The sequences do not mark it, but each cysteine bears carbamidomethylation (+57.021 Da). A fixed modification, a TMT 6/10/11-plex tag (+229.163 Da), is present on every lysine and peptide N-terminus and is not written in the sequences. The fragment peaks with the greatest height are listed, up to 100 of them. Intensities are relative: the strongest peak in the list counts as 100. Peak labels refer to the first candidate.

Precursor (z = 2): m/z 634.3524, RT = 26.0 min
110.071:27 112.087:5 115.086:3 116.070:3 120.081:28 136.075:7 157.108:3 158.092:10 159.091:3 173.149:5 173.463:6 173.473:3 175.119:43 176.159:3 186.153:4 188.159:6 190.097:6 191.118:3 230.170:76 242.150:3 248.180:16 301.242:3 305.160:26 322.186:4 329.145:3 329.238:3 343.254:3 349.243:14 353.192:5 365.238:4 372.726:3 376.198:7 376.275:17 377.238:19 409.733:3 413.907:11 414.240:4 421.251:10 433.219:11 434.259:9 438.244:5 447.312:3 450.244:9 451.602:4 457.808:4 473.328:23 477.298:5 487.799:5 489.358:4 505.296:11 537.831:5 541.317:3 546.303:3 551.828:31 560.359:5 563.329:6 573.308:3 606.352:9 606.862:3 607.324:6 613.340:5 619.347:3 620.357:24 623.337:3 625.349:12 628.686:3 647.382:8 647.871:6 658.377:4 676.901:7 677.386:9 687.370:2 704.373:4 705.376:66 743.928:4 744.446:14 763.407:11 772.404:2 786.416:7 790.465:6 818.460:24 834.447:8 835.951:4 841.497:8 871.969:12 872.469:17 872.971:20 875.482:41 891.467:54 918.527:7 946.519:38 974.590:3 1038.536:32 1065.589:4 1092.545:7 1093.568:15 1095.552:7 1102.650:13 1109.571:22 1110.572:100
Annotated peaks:
- 175.119: y1
- 322.186: y2
- 450.244: y4
- 563.329: y5
- 763.407: y7
- 834.447: y8
- 891.467: y9
- 377.238: b1
- 434.259: b2
- 505.296: b3
- 705.376: b5
- 818.460: b6
- 875.482: b7
- 946.519: b8
- 157.108: y1-H2O
- 158.092: y1-NH3
- 305.160: y2-NH3
- 376.198: y3-NH3
- 433.219: y4-NH3
- 546.303: y5-NH3
- 687.370: b5-H2O
- 349.243: a1
- 477.298: a3
- 790.465: a6
- 918.527: a8
- 625.349: precursor-H2O^2
- 242.150: int. AIG
- 329.145: int. GAEA
- 112.087: immonium R-NH3
- 120.081: immonium F
- 230.170: intact tag
First choice: FGAEAIGAFR
Confidence: 99%
Matched intensity: 47%; Bonds covered: 8 of 9; Source protein: Uncharacterized protein (CTHT_0057800, G0SCM9); Location: 942-951; Organism: Chaetomium thermophilum

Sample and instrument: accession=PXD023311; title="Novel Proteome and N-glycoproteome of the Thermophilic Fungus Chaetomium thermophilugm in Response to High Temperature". The sample was obtained from Thermochaetoides thermophila. Sample details: strain: CGMCC 3.17990; material: mycelium; medium: CCM medium; time: 3 days growth; temperature: 30, 50 and 55 °C mixed in one TMT set; fraction: 16. enzyme=trypsin. The peptide ions were fragmented by HCD; the mass spectrometer was Q Exactive Plus.